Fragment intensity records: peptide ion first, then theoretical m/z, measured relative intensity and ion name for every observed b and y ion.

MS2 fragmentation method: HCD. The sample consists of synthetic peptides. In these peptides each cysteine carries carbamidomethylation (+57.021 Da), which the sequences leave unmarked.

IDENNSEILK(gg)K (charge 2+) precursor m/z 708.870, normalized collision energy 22
147.113 39 y1
229.118 35 b2
358.161 16 b3
389.251 46 y2
472.204 13 b4
502.335 44 y3
530.293 14 y8 2+
594.815 100 y9 2+
615.419 31 y4
652.328 83 y10 2+
673.279 9 b6
744.461 25 y5
802.321 16 b7
831.493 43 y6
915.405 18 b8
945.536 40 y7
1028.490 12 b9
1059.579 47 y8
1188.622 23 y9
1270.627 40 b10
1303.649 12 y10

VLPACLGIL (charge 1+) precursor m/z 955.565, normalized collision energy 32
213.160 16 b2
245.186 2 y2
302.207 2 y3
310.213 10 b3
381.250 9 b4
415.292 2 y4
541.280 48 b5
575.322 16 y5
654.364 19 b6
711.386 66 b7
743.412 100 y7
824.470 19 b8
856.496 7 y8

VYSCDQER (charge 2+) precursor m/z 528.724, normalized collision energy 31
175.119 10 y1
263.139 12 b2
304.162 2 y2
350.171 1 b3
354.142 3 y5 2+
397.659 2 y6 2+
432.220 13 y3
479.190 9 y7 2+
547.247 15 y4
707.278 23 y5
794.310 100 y6
957.373 29 y7

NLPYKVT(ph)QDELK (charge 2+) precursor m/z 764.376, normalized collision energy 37
147.113 100 y1
228.134 55 b2
260.197 86 y2
325.187 42 b3
504.266 29 y4
632.325 37 y5
650.813 32 y10 2+
1040.502 16 y8
1300.618 16 y10

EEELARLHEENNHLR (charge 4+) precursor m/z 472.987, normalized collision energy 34
175.119 76 y1
213.135 35 y3 2+
259.092 17 b2
270.156 8 y4 2+
288.203 79 y2
327.178 11 y5 2+
350.169 6 y8 3+
391.699 8 y6 2+
425.262 35 y3
439.897 23 y10 3+
456.220 24 y7 2+
463.576 100 y11 3+
489.754 8 b8 2+
501.271 85 y12 3+
524.750 38 y8 2+
539.305 33 y4
544.285 56 y13 3+
572.276 5 b14 3+
581.292 32 y9 2+
587.299 10 y14 3+
653.348 53 y5
659.342 11 y10 2+
694.861 39 y11 2+
751.403 22 y12 2+
782.390 49 y6
815.924 4 y13 2+
911.433 33 y7

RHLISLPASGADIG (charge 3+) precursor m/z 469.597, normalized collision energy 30
189.123 17 y2
294.167 5 b2
304.150 2 y3
304.187 7 b5 2+
360.729 20 b6 2+
407.251 10 b3
409.256 18 b7 2+
432.209 2 y5
444.774 26 b8 2+
488.290 10 b9 2+
516.801 16 b10 2+
520.335 21 b4
552.320 4 b11 2+
607.367 21 b5
609.833 13 b12 2+
687.331 2 y8
720.452 100 b6
817.504 1 b7
888.541 21 b8
975.573 5 b9
1032.595 4 b10
1218.659 2 b12

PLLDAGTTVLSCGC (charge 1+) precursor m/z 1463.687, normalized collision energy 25
439.255 44 b4
483.133 11 y4
510.292 16 b5
596.217 19 y5
668.361 21 b7
695.285 15 y6
769.409 43 b8
796.333 12 y7
868.477 72 b9
954.402 31 y9
981.562 100 b10
1025.439 18 y10
1068.594 39 b11
1228.624 23 b12
1285.646 15 b13

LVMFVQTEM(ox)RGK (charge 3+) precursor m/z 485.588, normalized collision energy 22
213.160 14 b2
482.748 5 y8 2+
556.282 12 y9 2+
621.802 100 y10 2+
671.336 13 y11 2+

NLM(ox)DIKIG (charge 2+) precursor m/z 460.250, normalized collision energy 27
189.123 29 y2
228.134 44 b2
317.218 37 y3
375.170 12 b3
403.228 27 y7 2+
430.302 21 y4
490.197 22 b4
545.329 47 y5
603.281 22 b5
692.365 100 y6

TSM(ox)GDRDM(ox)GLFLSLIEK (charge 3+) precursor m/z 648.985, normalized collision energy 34
147.113 61 y1
189.087 44 b2
276.155 49 y2
389.239 47 y3
390.153 5 b7 2+
425.258 6 y7 2+
492.181 9 b9 2+
502.324 25 y4
548.724 9 b10 2+
589.356 78 y5
622.258 6 b11 2+
702.440 75 y6
719.392 12 y12 2+
776.906 6 y13 2+
779.299 4 b7
805.416 83 y14 2+
849.508 100 y7
878.934 40 y15 2+
922.450 20 y16 2+
962.592 4 y8
983.356 17 b9
1019.614 8 y9
1096.440 14 b10
1243.508 5 b11